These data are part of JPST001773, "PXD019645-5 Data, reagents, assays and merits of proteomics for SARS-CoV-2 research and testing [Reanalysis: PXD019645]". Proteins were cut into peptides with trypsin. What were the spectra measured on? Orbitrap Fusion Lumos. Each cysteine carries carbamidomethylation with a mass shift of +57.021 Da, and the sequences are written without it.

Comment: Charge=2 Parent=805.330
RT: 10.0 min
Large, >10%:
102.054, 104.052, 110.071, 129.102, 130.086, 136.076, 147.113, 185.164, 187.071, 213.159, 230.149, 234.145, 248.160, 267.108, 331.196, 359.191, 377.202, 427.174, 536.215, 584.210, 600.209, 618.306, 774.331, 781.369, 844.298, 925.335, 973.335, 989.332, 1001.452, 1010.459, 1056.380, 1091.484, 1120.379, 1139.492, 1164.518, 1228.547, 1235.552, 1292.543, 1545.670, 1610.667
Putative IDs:
- DAM[Oxidation]HEMEEMIETK, 0.80
- DAMHEM[Oxidation]EEMIETK, 0.10
Same sequence; the site is what is uncertain.
Fragment assignments (first sequence): 248.160 = y_2; 110.071 = Imm-H; 359.191 = y_3-H2O; 147.113 = y_1; 129.102 = y_1-H2O; 1120.379 = b_9; 1056.380 = b_9-CH4SO; 377.202 = y_3; 1139.492 = y_9; 1010.459 = y_8; 130.086 = y_1-NH3; 989.332 = b_8; 267.108 = int. HE; 230.149 = y_2-H2O; 600.209 = b_5; 187.071 = b_2; 104.052 = Imm-M; 925.335 = b_8-CH4SO; 102.054 = Imm-E